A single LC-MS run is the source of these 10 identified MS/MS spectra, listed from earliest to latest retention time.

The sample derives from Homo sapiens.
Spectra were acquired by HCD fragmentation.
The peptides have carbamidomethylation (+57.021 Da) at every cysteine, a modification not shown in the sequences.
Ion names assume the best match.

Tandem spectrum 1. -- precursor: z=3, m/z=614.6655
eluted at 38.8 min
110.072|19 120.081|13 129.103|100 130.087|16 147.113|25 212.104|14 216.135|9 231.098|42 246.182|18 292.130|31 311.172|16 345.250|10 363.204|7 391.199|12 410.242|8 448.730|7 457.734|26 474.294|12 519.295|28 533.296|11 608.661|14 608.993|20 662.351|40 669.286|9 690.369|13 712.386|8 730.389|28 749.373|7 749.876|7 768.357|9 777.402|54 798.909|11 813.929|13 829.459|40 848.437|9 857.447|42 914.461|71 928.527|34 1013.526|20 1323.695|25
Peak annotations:
147.113 → y1+ +K
246.182 → y2+ +V
345.250 → y3+ +V
474.294 → y4+ +E
690.369 → y6+ +SE
777.402 → y7+ +S
914.461 → y8+ +H
457.734 → y8++
1013.526 → y9+ +V
1323.695 → y12+ +PNV
662.351 → y12++
813.929 → y15++ +GFV
857.447 → y16++ +S
216.135 → b2+ +KS
519.295 → b5+ +GFV
730.389 → b7+ +PN
829.459 → b8+ +V
928.527 → b9+ +V
533.296 → b10++ +H
749.373 → b14++
798.909 → b15++ +V
848.437 → b16++ +V
129.103 → y1-H2O+
130.087 → y1-NH3+
448.730 → y8-H2O++
712.386 → b7-H2O+
608.661 → prec-H2O+++
608.993 → prec-NH3+++
212.104 → internal PN
292.130 → internal SGF
311.172 → internal VPN
391.199 → internal SGFV
410.242 → internal VPNV
110.072 → H immonium
120.081 → F immonium
749.876 → b14++ iso1
Candidates, best first: {"KSGFVPNVVHSSEEVVK": 0.99}
Mass error: +3.4 ppm
Matched intensity: 92%
Order taken from the database: G3-V5, P6-N7, S12-E13

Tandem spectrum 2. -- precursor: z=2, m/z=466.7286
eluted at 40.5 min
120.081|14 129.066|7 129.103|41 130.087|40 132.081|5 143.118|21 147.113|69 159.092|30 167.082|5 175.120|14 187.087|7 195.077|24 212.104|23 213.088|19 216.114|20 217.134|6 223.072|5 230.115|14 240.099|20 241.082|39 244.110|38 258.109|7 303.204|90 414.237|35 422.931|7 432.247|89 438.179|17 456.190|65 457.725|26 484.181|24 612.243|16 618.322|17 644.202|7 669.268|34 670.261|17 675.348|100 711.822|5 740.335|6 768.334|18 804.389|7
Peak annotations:
147.113 → y1+ +K
303.204 → y3+ +GV
432.247 → y4+ +E
618.322 → y5+ +W
675.348 → y6+ +G
804.389 → y7+ +E
258.109 → b2+ +QE
129.103 → y1-H2O+
130.087 → y1-NH3+
414.237 → y4-H2O+
240.099 → b2-H2O+
241.082 → b2-NH3+
484.181 → b4-NH3+
612.243 → b5-H2O+
669.268 → b6-H2O+
768.334 → b7-H2O+
230.115 → a2+
457.725 → prec-H2O++
216.114 → internal GW-CO
244.110 → internal GW
159.092 → W immonium
Candidates, best first: {"QEGWEGVK": 0.99}
Mass error: +2.9 ppm
Matched intensity: 74%
Order taken from the database: G6-V7

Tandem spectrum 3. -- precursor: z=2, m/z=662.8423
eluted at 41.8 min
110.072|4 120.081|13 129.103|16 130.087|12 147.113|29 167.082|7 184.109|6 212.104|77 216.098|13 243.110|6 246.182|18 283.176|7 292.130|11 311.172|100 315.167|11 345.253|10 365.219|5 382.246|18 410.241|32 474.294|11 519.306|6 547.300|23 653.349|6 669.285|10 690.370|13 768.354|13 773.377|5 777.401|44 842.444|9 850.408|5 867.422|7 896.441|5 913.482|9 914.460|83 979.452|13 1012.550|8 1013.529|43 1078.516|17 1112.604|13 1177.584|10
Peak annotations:
147.113 → y1+ +K
246.182 → y2+ +V
345.253 → y3+ +V
474.294 → y4+ +E
690.370 → y6+ +SE
777.401 → y7+ +S
914.460 → y8+ +H
1013.529 → y9+ +V
1112.604 → y10+ +V
212.104 → b2+ +PN
311.172 → b3+ +V
410.241 → b4+ +V
547.300 → b5+ +H
850.408 → b8+ +SSE
979.452 → b9+ +E
1078.516 → b10+ +V
1177.584 → b11+ +V
129.103 → y1-H2O+
130.087 → y1-NH3+
184.109 → a2+
283.176 → a3+
382.246 → a4+
519.306 → a5+
653.349 → prec-H2O++
110.072 → H immonium
Candidates, best first: {"PNVVHSSEEVVK as its M+1 isotope": 0.90}
Matched intensity: 82%
Order taken from the database: P1-N2, S7-E8

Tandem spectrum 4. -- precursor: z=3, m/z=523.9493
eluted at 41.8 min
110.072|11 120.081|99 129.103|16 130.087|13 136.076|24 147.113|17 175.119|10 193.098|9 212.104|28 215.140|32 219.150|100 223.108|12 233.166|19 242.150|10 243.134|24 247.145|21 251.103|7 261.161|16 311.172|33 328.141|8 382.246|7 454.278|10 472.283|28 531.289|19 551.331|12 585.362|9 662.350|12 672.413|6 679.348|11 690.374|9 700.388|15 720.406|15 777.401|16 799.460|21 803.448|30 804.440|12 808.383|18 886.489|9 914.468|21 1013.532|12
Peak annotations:
147.113 → y1+ +K
690.374 → y6+
777.401 → y7+ +S
914.468 → y8+ +H
1013.532 → y9+ +V
662.350 → y12++ +PNV
247.145 → b2+ +FV
129.103 → y1-H2O+
130.087 → y1-NH3+
219.150 → a2+
212.104 → internal PN
311.172 → internal VPN
110.072 → H immonium
120.081 → F immonium
Candidates, best first: {"FVPNVVHSSEEVVK": 0.90}
Mass error: +4.0 ppm
Matched intensity: 51%
Order taken from the database: F1-V2, P3-V5, S9-V13

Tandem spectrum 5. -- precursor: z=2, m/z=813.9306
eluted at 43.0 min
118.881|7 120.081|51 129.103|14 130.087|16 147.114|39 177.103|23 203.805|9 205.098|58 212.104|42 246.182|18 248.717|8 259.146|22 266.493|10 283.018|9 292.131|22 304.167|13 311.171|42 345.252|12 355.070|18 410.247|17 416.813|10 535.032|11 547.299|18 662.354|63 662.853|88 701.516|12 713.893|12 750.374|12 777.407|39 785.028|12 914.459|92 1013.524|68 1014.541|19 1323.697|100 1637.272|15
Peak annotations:
147.114 → y1+ +K
246.182 → y2+ +V
345.252 → y3+ +V
777.407 → y7+
914.459 → y8+ +H
1013.524 → y9+ +V
1323.697 → y12+ +PNV
662.354 → y12++
205.098 → b2+ +GF
304.167 → b3+ +V
129.103 → y1-H2O+
130.087 → y1-NH3+
177.103 → a2+
212.104 → internal PN
311.171 → internal VPN
547.299 → internal PNVVH
120.081 → F immonium
662.853 → y12++ iso1
Candidates, best first: {"GFVPNVVHSSEEVVK": 0.99}
Mass error: +3.3 ppm
Matched intensity: 78%
Order taken from the database: G1-F2, P4-V6, S9-E12

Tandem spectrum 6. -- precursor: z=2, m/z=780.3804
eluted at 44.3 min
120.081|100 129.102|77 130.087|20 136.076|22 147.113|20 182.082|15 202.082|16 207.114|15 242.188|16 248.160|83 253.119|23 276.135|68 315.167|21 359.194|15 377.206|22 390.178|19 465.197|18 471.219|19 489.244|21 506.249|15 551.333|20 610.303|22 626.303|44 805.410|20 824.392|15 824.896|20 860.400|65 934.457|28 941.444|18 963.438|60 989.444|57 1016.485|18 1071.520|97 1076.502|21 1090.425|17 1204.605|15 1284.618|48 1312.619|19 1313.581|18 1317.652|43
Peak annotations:
147.113 → y1+ +K
248.160 → y2+ +T
377.206 → y3+ +E
506.249 → y4+ +E
805.410 → y6+ +WL
934.457 → y7+ +E
1071.520 → y8+ +H
1284.618 → y10+ +NV
276.135 → b2+ +FQ
390.178 → b3+ +N
489.244 → b4+ +V
626.303 → b5+ +H
941.444 → b7+ +EW
471.219 → b7++
1312.619 → b10+ +LEE
129.102 → y1-H2O+
130.087 → y1-NH3+
359.194 → y3-H2O+
120.081 → F immonium
Candidates, best first: {"FQNVHEWLEETK": 0.99}
Mass error: +3.0 ppm
Matched intensity: 58%
Order taken from the database: F1-Q2

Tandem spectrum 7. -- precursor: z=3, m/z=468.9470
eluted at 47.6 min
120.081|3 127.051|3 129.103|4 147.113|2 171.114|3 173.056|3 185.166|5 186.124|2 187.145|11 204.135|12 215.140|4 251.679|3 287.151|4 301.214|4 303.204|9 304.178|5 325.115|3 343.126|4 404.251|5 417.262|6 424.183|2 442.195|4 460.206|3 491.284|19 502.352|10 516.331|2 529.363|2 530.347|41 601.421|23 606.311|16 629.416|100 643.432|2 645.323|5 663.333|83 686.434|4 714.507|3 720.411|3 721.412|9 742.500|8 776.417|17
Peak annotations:
147.113 → y1+ +K
204.135 → y2+ +G
303.204 → y3+ +V
404.251 → y4+ +T
491.284 → y5+ +S
606.311 → y6+ +D
663.333 → y7+ +G
776.417 → y8+ +I
304.178 → b2+ +FR
417.262 → b3+ +L
530.347 → b4+ +I
629.416 → b5+ +V
742.500 → b6+ +I
129.103 → y1-H2O+
186.124 → y2-H2O+
645.323 → y7-H2O+
287.151 → b2-NH3+
502.352 → a4+
601.421 → a5+
714.507 → a6+
171.114 → internal IG
173.056 → internal GD
120.081 → F immonium
Candidates, best first: {"FRLIVIGDSTVGK": 0.99}
Mass error: +3.9 ppm
Matched intensity: 85%
Order taken from the database: F1-R2

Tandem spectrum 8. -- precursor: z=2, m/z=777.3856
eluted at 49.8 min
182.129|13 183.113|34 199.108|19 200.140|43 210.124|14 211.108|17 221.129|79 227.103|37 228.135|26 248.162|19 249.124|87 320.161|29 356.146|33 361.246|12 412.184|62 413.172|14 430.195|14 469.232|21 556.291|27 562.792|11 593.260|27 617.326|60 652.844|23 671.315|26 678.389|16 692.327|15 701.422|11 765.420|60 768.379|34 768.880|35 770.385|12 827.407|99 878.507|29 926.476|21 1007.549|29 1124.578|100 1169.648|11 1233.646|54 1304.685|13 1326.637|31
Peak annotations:
556.291 → y4+
671.315 → y5+ +D
770.385 → y6+ +V
827.407 → y7+ +G
926.476 → y8+ +V
1124.578 → y10+ +PT
562.792 → y10++
1326.637 → y12+ +SD
228.135 → b2+ +QV
430.195 → b4+ +SD
210.124 → b2-H2O+
211.108 → b2-NH3+
412.184 → b4-H2O+
413.172 → b4-NH3+
200.140 → a2+
768.379 → prec-H2O++
199.108 → internal PT
768.880 → prec-H2O++ iso1
Candidates, best first: {"QVSDPTVGVDFFSR": 0.99}
Mass error: +2.9 ppm
Matched intensity: 46%
Order taken from the database: Q1-V2, S3-D4, P5-T6, F11-R14

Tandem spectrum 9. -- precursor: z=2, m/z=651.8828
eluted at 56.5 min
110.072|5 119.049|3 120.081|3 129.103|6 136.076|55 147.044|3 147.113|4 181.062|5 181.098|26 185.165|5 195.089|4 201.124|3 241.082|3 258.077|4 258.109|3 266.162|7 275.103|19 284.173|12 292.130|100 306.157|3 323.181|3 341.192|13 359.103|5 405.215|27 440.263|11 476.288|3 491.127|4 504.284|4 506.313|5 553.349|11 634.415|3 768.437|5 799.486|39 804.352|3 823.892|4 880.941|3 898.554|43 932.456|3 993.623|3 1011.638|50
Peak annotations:
147.113 → y1+ +K
284.173 → y2+ +H
341.192 → y3+ +G
440.263 → y4+ +V
553.349 → y5+ +L
799.486 → y7+ +FV
898.554 → y8+ +V
1011.638 → y9+ +I
292.130 → b2+ +YQ
405.215 → b3+ +I
504.284 → b4+ +V
129.103 → y1-H2O+
266.162 → y2-H2O+
323.181 → y3-H2O+
275.103 → b2-NH3+
476.288 → a4+
195.089 → internal GH
110.072 → H immonium
120.081 → F immonium
136.076 → Y immonium
Candidates, best first: {"YQIVFVLVGHK": 0.99}
Mass error: +1.1 ppm
Matched intensity: 82%
Order taken from the database: Y1-Q2, F5-V6

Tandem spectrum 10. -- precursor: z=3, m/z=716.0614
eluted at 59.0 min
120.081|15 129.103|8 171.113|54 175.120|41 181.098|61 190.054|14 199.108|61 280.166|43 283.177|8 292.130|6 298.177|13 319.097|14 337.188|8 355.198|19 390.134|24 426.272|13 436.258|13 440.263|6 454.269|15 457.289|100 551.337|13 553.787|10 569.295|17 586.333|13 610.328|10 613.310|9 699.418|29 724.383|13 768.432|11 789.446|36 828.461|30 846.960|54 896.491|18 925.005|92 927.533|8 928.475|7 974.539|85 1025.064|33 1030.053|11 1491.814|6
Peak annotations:
175.120 → y1+ +R
457.289 → y4+ +PGK
586.333 → y5+ +E
699.418 → y6+ +I
828.461 → y7+ +E
927.533 → y8+ +V
789.446 → y13++
846.960 → y14++ +D
896.491 → y15++ +V
925.005 → y16++ +G
974.539 → y17++ +V
1025.064 → y18++ +T
199.108 → b2+ +PT
298.177 → b3+ +V
355.198 → b4+ +G
454.269 → b5+ +V
569.295 → b6+ +D
553.787 → b10++
610.328 → b11++ +L
724.383 → b13++ +VE
440.263 → y4-NH3+
181.098 → b2-H2O+
280.166 → b3-H2O+
337.188 → b4-H2O+
436.258 → b5-H2O+
171.113 → a2+
426.272 → a5+
283.177 → internal PGK
120.081 → F immonium
Candidates, best first: {"PTVGVDFFSRLVEIEPGKR": 0.99}
Mass error: +1.9 ppm
Matched intensity: 88%
Order taken from the database: F7-R10, P16-K18